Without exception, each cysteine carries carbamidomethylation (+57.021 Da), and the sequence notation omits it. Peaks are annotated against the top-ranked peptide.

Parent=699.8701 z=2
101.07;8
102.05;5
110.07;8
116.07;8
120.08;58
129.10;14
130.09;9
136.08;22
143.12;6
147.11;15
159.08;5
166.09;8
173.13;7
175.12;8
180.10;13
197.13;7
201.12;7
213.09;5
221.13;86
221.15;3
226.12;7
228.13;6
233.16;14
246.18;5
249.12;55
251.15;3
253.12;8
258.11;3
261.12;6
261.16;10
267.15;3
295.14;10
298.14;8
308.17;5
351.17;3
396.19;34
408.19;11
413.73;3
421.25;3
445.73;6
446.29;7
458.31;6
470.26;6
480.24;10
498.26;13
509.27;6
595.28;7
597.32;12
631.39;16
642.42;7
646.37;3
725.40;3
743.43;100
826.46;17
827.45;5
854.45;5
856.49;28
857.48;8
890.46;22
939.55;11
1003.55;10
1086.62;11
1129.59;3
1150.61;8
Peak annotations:
mz,ion
147.11,y(1) +K
246.18,y(2) +V
446.29,y(4) +SL
646.37,y(6) +GE(me)
743.43,y(7) +P
890.46,y(8) +M(ox)
445.73,y(8)^2+
1003.55,y(9) +L
1150.61,y(10) +F
249.12,b(2) +TF
396.19,b(3) +F
509.27,b(4) +L
129.10,y(1)-H2O
130.09,y(1)-NH3
826.46,y(8)-CH4SO
413.73,y(8)-CH4SO^2+
939.55,y(9)-CH4SO
221.13,a(2)
173.13,int. SL-CO
201.12,int. SL
233.16,int. FL-CO
261.12,int. LM(ox)
261.16,int. FL
267.15,int. FF-CO
295.14,int. FF
298.14,int. PGE(me)
498.26,int. PGE(me)SL
597.32,int. PGE(me)SLV
120.08,F immonium
Top hit: TFFLM(ox)PGE(me)SLVK [probable, 85%]; or something unlisted [outside chance, 15%]
PTMs: oxidation on M5 and methylation on E8
Chemical formula: C66H103N13O18S
Monoisotopic mass: 1397.7265 Da
From protein: Major vault protein beta (mvpB, P54659)
Organism: Dictyostelium discoideum
Measured neutral mass: 1397.726 Da

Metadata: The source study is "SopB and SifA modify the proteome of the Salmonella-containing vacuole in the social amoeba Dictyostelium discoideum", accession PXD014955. The study covers Dictyostelium discoideum and Salmonella enterica subsp. enterica serovar Typhimurium str. 14028S. Experimental condition: fraction: gel slice 3. Protease: trypsin. Instrument = Q Exactive; fragmentation = HCD.